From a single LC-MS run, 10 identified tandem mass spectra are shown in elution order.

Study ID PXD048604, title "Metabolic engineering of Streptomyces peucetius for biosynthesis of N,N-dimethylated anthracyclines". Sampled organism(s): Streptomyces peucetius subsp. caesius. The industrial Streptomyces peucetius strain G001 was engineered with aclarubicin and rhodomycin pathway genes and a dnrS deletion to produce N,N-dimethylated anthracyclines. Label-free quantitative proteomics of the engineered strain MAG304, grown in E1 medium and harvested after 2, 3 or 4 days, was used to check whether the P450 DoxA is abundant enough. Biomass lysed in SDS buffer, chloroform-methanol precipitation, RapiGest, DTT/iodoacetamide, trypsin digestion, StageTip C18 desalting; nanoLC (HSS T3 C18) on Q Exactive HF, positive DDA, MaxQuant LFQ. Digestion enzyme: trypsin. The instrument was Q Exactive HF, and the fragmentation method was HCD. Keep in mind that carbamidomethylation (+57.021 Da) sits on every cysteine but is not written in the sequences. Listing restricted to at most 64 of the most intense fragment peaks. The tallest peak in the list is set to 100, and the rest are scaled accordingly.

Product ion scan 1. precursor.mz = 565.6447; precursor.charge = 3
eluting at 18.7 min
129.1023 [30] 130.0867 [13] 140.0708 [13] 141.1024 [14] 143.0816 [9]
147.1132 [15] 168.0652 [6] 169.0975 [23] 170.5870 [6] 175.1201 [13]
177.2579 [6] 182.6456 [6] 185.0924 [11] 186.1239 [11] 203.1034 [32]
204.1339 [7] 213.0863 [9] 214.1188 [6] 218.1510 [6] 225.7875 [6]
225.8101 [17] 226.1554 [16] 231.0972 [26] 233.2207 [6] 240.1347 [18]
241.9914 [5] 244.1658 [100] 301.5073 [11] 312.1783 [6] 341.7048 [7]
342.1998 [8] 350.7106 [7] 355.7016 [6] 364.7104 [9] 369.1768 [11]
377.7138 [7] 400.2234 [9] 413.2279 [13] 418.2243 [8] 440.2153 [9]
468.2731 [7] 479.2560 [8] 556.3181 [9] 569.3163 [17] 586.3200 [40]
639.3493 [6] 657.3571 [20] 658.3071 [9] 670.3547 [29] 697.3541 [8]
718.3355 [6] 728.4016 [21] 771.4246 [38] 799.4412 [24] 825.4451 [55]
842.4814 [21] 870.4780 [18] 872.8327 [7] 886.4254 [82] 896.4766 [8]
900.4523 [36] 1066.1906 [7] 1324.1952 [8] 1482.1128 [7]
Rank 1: RKAETAAAAPAAPAAEAK (0.99)
Elemental formula: C72H123N23O24 | Intensity explained: 39% | Backbone bonds with an ion: 9 of 17
Fragment ions: y9 at 825.4451; b5 at 586.3200; y1-H2O at 129.1023; y15++ at 670.3547; b8 at 799.4412; b7 at 728.4016; a9 at 842.4814; b6 at 657.3571; b9 at 870.4780; internal AAP at 240.1347; y1 at 147.1132; y1-NH3 at 130.0867; y9++ at 413.2279; internal PAAE at 369.1768; internal PAAEA at 440.2153; b7++ at 364.7104; b8++ at 400.2234; y10 at 896.4766; y16-NH3++ at 697.3541; y4 at 418.2243; y2 at 218.1510; b7-H2O++ at 355.7016; internal AAA at 214.1188; b14++ at 639.3493

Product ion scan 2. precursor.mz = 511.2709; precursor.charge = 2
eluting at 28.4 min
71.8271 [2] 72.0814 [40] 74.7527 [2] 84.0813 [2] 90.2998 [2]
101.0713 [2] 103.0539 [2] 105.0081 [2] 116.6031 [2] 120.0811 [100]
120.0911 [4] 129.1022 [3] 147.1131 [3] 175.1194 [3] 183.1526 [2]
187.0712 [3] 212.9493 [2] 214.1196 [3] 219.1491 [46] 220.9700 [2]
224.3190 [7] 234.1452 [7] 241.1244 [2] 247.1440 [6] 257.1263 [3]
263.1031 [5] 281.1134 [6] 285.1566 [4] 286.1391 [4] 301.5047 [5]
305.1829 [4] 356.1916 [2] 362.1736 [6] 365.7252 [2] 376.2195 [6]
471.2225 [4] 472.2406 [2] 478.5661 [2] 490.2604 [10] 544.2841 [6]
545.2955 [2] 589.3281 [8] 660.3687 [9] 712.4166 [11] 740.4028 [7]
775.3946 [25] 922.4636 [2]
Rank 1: VFDAVNAASK (0.99)
Elemental formula: C45H72N12O15 | Intensity explained: 78% | Backbone bonds with an ion: 9 of 9
Fragment ions: imm F at 120.0811; a2 at 219.1491; imm V at 72.0814; y8 at 775.3946; y5 at 490.2604; y7 at 660.3687; y6 at 589.3281; y2 at 234.1452; b2 at 247.1440; y4 at 376.2195; b3 at 362.1736; internal FD at 263.1031; y3 at 305.1829; internal AVN at 285.1566; internal DAV at 286.1391; internal NAA at 257.1263; y1 at 147.1131; internal DA at 187.0712; internal VN at 214.1196; y1-H2O at 129.1022; y9 at 922.4636; internal AVNA at 356.1916; imm K-NH3 at 84.0813

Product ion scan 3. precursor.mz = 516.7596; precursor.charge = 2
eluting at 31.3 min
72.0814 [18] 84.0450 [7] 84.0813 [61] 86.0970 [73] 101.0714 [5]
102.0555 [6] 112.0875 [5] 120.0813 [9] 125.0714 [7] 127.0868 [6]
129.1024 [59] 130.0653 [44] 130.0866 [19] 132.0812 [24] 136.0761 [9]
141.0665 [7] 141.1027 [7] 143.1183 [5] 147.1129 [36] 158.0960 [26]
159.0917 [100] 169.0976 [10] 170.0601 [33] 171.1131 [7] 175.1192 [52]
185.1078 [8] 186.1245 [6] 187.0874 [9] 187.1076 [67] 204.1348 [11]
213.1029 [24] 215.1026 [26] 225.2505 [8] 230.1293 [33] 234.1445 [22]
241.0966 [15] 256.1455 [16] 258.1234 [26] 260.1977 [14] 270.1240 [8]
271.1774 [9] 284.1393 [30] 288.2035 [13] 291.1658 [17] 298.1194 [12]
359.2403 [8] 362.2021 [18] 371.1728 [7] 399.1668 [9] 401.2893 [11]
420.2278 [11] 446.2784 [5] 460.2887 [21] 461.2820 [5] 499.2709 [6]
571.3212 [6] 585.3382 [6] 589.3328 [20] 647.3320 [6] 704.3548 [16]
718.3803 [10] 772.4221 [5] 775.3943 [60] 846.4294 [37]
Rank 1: WAGEETALR (0.99)
Elemental formula: C45H69N13O15 | Intensity explained: 38% | Backbone bonds with an ion: 8 of 8
Fragment ions: imm W at 159.0917; imm L/I at 86.0970; y7 at 775.3943; y1 at 175.1192; y8 at 846.4294; a2 at 230.1293; b2 at 258.1234; y4 at 460.2887; y5 at 589.3328; y2 at 288.2035; y6 at 718.3803; y2-NH3 at 271.1774; y3 at 359.2403; imm E-H2O at 84.0450; imm E at 102.0555; y5-H2O at 571.3212; imm R-NH3 at 112.0875

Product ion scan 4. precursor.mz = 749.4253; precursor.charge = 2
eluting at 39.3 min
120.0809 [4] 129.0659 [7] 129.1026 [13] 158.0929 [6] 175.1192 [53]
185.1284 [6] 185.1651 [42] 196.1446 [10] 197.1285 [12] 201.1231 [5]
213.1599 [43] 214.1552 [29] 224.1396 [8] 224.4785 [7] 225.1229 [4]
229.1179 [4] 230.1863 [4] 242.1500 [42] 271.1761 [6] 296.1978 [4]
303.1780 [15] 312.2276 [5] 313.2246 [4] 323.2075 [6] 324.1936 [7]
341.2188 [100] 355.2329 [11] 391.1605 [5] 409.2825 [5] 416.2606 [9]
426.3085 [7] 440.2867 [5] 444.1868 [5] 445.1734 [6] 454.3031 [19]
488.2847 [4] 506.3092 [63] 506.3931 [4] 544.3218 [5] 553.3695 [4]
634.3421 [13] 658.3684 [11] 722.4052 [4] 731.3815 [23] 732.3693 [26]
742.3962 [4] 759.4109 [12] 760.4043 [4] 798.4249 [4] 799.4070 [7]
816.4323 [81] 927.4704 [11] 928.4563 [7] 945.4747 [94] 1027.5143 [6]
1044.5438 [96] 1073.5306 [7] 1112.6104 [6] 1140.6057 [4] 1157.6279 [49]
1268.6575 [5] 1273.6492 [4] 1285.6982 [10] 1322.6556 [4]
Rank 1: VLQIVEGTNQIQR (0.99)
Elemental formula: C64H112N20O21 | Intensity explained: 76% | Backbone bonds with an ion: 11 of 12
Fragment ions: b3 at 341.2188; y9 at 1044.5438; y8 at 945.4747; y7 at 816.4323; y1 at 175.1192; y10 at 1157.6279; b2 at 213.1599; a2 at 185.1651; internal LQ at 242.1500; internal LQ-CO at 214.1552; b4 at 454.3031; y2 at 303.1780; y11-H2O++ at 634.3421; y6 at 759.4109; y8-H2O at 927.4704; internal LQI at 355.2329; y5 at 658.3684; y11 at 1285.6982; y3 at 416.2606; y8-NH3 at 928.4563; a4 at 426.3085; b3-NH3 at 324.1936; y7-NH3 at 799.4070; b3-H2O at 323.2075; y9-NH3 at 1027.5143; y1-NH3 at 158.0929; y11-NH3 at 1268.6575; y4 at 544.3218; internal VE-CO at 201.1231; a3 at 313.2246; y7-H2O at 798.4249; b7-NH3 at 722.4052; b5 at 553.3695; internal VE at 229.1179; y10-NH3 at 1140.6057

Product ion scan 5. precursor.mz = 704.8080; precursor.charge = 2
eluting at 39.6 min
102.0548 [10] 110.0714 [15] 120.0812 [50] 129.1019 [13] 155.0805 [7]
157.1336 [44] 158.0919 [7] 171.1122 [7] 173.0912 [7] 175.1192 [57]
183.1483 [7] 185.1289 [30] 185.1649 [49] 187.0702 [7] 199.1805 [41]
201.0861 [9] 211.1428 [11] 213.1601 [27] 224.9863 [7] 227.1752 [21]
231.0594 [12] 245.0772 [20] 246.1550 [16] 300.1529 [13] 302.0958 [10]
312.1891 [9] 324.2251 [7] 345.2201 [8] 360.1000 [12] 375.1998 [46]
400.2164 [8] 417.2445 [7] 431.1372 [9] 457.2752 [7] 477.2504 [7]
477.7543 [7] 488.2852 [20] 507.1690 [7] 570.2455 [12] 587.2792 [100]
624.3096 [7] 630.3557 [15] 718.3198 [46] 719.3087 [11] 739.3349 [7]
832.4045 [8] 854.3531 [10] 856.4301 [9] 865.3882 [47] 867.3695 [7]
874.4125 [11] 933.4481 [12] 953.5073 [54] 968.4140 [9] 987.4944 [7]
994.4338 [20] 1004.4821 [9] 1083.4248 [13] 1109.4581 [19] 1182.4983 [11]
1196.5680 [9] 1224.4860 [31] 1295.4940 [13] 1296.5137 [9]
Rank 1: IADDEFMPDAER (0.99)
Elemental formula: C59H89N15O23S | Intensity explained: 50% | Backbone bonds with an ion: 8 of 11
Fragment ions: y5 at 587.2792; y1 at 175.1192; imm F at 120.0812; y7 at 865.3882; y3 at 375.1998; y6 at 718.3198; a2 at 157.1336; y10 at 1224.4860; b2 at 185.1289; y8 at 994.4338; internal DE at 245.0772; y9 at 1109.4581; b3 at 300.1529; internal DD at 231.0594; imm E at 102.0548; internal AE at 201.0861; internal DDEF at 507.1690; internal AD at 187.0702; y1-NH3 at 158.0919; internal AE-CO at 173.0912

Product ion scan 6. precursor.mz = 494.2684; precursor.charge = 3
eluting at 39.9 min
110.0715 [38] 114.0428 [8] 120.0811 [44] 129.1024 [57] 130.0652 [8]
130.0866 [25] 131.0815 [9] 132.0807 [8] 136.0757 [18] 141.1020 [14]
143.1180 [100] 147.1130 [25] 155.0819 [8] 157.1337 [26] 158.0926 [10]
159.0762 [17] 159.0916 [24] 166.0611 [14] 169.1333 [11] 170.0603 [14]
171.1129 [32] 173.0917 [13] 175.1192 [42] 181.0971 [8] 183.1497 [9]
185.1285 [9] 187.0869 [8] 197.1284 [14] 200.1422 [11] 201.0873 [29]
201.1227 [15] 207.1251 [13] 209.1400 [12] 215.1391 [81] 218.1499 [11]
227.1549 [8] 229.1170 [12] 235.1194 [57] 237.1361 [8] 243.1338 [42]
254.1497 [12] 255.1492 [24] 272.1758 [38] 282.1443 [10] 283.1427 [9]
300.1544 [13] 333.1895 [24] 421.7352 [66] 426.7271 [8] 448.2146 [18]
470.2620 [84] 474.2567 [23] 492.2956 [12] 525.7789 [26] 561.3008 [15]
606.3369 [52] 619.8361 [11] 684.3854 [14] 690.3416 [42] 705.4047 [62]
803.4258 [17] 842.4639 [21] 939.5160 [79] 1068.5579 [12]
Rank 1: IEAVEPHVNAFVR (0.99)
Elemental formula: C67H105N19O19 | Intensity explained: 62% | Backbone bonds with an ion: 8 of 12
Fragment ions: internal AV-CO at 143.1180; y8++ at 470.2620; a2 at 215.1391; y8 at 939.5160; y7++ at 421.7352; y6 at 705.4047; internal PH at 235.1194; y5 at 606.3369; imm F at 120.0811; b2 at 243.1338; y1 at 175.1192; imm H at 110.0715; internal AV at 171.1129; internal EA at 201.0873; y9-H2O++ at 525.7789; y7 at 842.4639; internal VE-CO at 201.1227; internal EAV at 300.1544; internal PH-CO at 207.1251; internal EA-CO at 173.0917; internal VE at 229.1170; y9 at 1068.5579; y4 at 492.2956; internal HV-CO at 209.1400; y11++ at 619.8361; y1-NH3 at 158.0926; internal EAV-H2O at 282.1443; internal HV at 237.1361

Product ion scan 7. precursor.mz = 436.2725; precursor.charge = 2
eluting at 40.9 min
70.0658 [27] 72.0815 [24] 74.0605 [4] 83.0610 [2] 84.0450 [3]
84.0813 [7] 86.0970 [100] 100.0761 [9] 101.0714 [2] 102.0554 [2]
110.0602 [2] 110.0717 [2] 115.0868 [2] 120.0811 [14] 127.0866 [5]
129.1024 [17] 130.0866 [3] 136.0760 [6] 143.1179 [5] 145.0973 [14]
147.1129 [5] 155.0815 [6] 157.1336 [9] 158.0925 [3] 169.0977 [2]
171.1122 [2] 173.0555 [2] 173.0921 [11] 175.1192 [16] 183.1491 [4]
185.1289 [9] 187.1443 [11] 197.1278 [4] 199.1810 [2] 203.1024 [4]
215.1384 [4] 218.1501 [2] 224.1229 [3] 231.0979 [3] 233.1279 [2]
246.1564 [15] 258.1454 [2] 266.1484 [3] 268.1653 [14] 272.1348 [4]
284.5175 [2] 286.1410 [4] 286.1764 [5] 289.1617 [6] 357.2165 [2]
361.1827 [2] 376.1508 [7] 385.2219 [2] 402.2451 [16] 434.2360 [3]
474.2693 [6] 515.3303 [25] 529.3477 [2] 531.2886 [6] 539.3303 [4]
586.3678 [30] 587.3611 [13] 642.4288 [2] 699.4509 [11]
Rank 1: ATLALLNR (0.99)
Elemental formula: C38H70N12O11 | Intensity explained: 57% | Backbone bonds with an ion: 6 of 7
Fragment ions: imm L/I at 86.0970; y5 at 586.3678; y4 at 515.3303; y3 at 402.2451; y1 at 175.1192; b3-H2O at 268.1653; a2 at 145.0973; b2 at 173.0921; y6 at 699.4509; internal TL-CO at 187.1443; internal LA-CO at 157.1336; internal LA at 185.1289; y2 at 289.1617; b2-H2O at 155.0815; b3 at 286.1764; y2-NH3 at 272.1348; internal TL at 215.1384; imm T at 74.0605; internal TL-H2O at 197.1278; y1-NH3 at 158.0925; b4 at 357.2165; y3-NH3 at 385.2219

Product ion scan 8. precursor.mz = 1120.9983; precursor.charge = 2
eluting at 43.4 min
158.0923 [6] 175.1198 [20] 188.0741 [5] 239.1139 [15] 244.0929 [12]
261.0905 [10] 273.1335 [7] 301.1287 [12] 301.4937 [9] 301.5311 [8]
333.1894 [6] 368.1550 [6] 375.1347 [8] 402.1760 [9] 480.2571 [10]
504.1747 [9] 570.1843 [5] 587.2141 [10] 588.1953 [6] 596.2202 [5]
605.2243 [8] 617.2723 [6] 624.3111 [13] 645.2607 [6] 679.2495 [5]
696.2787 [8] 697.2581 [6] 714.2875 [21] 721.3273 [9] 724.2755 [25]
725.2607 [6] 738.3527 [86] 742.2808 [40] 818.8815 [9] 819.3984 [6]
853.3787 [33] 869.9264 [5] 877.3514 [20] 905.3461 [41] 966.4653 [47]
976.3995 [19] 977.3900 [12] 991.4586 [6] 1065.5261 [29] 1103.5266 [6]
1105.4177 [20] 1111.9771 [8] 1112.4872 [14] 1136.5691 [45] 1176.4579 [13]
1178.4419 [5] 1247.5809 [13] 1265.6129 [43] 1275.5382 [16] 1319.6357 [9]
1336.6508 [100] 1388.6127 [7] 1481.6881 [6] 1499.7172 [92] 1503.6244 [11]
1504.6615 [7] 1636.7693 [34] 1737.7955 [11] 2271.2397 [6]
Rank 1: MENETHYAEAVIDNGSFGTR (0.99)
Elemental formula: C94H141N27O35S | Intensity explained: 88% | Backbone bonds with an ion: 16 of 19
Fragment ions: y13 at 1336.6508; y14 at 1499.7172; y7 at 738.3527; y9 at 966.4653; y11 at 1136.5691; y12 at 1265.6129; b7 at 905.3461; b6 at 742.2808; y15 at 1636.7693; y8 at 853.3787; y10 at 1065.5261; b6-H2O at 724.2755; a6 at 714.2875; y1 at 175.1198; b9 at 1105.4177; a7 at 877.3514; b8 at 976.3995; b11 at 1275.5382; internal TH at 239.1139; p-NH3++ at 1112.4872; b10 at 1176.4579; y6 at 624.3111; internal HY at 301.1287; internal EN at 244.0929; b13 at 1503.6244; y16 at 1737.7955; y4 at 480.2571; b2 at 261.0905; b5-H2O at 587.2141; b4 at 504.1747; y7-NH3 at 721.3273; y15++ at 818.8815; y13-NH3 at 1319.6357; internal THY at 402.1760; b3 at 375.1347; b5 at 605.2243; p-H2O++ at 1111.9771; b12 at 1388.6127; internal HY-CO at 273.1335; y3 at 333.1894; internal ETH at 368.1550; b5-NH3 at 588.1953; y14-H2O at 1481.6881; b6-NH3 at 725.2607; y1-NH3 at 158.0923

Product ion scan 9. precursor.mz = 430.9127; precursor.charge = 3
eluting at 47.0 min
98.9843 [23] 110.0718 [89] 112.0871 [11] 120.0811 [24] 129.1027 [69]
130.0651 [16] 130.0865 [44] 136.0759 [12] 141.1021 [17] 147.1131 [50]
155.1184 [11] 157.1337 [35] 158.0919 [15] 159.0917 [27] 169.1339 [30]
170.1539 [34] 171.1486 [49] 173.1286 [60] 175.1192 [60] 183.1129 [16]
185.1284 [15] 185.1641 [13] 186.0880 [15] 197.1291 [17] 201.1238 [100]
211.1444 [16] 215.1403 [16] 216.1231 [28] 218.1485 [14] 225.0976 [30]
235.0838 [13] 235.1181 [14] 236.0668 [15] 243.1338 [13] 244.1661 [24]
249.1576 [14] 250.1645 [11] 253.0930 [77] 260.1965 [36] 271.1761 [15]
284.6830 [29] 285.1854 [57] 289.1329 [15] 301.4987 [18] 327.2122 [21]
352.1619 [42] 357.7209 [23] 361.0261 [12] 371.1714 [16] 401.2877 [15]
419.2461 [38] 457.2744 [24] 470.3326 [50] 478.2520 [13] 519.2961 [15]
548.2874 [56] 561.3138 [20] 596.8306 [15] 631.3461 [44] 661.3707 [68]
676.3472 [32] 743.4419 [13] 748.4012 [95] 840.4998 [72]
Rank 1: VVDHPSWPLLK (0.99)
Elemental formula: C62H95N15O15 | Intensity explained: 31% | Backbone bonds with an ion: 5 of 10
Fragment ions: imm H at 110.0718; y7 at 840.4998; y1-H2O at 129.1027; b5 at 548.2874; y4 at 470.3326; y1 at 147.1131; a2 at 171.1486; y1-NH3 at 130.0865; internal VDH at 352.1619; y2 at 260.1965; imm W at 159.0917; internal PSW at 371.1714; y6 at 743.4419

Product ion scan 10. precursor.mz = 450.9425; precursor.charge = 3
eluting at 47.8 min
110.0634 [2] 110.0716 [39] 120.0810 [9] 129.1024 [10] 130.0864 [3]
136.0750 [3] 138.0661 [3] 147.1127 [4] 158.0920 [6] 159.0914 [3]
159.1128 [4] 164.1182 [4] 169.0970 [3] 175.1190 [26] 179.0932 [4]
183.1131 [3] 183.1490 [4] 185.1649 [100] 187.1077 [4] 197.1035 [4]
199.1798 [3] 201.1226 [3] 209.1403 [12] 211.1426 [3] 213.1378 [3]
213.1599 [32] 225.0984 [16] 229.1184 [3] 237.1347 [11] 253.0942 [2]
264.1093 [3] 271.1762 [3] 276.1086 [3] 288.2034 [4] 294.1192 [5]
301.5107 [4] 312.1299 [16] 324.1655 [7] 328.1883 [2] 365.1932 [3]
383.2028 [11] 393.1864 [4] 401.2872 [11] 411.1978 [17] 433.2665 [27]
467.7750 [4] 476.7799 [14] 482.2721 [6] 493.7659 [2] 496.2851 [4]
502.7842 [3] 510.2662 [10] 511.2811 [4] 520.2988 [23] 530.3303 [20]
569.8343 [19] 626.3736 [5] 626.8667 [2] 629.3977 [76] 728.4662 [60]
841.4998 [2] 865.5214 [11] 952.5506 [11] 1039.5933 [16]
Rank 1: VLVSSHVVELLR (0.99)
Elemental formula: C61H107N17O17 | Intensity explained: 83% | Backbone bonds with an ion: 11 of 11
Fragment ions: a2 at 185.1649; y5 at 629.3977; y6 at 728.4662; imm H at 110.0716; b2 at 213.1599; y7++ at 433.2665; y1 at 175.1190; y9++ at 520.2988; y4 at 530.3303; y10++ at 569.8343; internal VSSH at 411.1978; internal SH at 225.0984; internal SSH at 312.1299; y9 at 1039.5933; y8++ at 476.7799; internal HV-CO at 209.1403; y8 at 952.5506; y3 at 401.2872; y7 at 865.5214; internal HV at 237.1347; internal SHV at 324.1655; y1-NH3 at 158.0920; y11++ at 626.3736; internal SSH-H2O at 294.1192; internal VS-CO at 159.1128; y2 at 288.2034; internal VS at 187.1077; internal SH-CO at 197.1035; y8-H2O++ at 467.7750; y2-NH3 at 271.1762; internal VE at 229.1184; internal VS-H2O at 169.0970; internal VE-CO at 201.1226; internal VVE at 328.1883